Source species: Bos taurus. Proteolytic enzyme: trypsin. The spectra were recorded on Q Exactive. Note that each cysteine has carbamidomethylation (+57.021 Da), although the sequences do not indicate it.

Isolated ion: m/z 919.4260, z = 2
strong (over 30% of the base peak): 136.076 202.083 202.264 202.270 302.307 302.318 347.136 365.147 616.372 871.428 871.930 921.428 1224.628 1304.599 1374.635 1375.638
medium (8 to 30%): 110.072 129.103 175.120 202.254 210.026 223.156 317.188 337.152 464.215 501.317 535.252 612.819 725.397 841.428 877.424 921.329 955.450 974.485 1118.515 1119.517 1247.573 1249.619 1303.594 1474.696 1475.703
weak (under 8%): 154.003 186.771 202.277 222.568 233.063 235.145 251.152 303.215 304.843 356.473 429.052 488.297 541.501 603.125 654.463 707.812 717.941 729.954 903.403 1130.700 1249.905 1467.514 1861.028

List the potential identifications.
NSYVAGQYDDTASYKR 0.99

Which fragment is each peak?
136.076: imm Y
175.120: y1
202.083: b2
303.215: y2
337.152: a3
347.136: b3-H2O
365.147: b3
464.215: b4
535.252: b5
725.397: y6
955.450: y8
1118.515: y9
1119.517: y9 M+1
1303.594: y11
1374.635: y12